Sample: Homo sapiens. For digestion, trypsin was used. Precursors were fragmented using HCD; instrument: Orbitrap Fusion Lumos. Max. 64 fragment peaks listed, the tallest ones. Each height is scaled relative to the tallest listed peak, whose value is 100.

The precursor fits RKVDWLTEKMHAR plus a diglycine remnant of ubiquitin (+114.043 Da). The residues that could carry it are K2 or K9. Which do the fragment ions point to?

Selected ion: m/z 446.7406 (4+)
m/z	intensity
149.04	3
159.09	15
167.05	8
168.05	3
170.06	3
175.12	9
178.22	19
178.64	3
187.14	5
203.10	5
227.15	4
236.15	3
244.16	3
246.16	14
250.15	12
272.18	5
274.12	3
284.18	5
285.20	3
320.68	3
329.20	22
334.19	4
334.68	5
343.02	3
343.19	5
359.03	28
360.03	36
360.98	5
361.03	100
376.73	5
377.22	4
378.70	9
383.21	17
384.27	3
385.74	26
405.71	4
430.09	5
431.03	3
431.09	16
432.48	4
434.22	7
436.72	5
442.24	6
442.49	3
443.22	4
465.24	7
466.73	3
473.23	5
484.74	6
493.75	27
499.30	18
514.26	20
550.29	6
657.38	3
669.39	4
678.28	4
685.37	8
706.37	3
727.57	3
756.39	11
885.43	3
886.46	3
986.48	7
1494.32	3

The modification must be on K9, not on K2, to fit b4^2 at 250.15, y7^2 at 493.75 and b4 at 499.30. The site turns out to be K9: RKVDWLTEK(+114.04)MHAR.

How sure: 0.99
Peak annotations:
493.75: y7^2
514.26: y4
499.30: b4
383.21: y3
159.09: imm W
246.16: y2
250.15: b4^2
756.39: y5
175.12: y1
378.70: y5^2
685.37: b5
986.48: y7
434.22: y6-H2O^2
550.29: y8^2
442.24: prec-H2O^4
484.74: y7-H2O^2
473.23: TEK(+114.04) internal
334.68: b5-NH3^2
343.19: b5^2
334.19: b5-H2O^2
443.22: y6^2
657.38: a5
384.27: b3
442.49: prec-NH3^4
885.43: y6
285.20: b2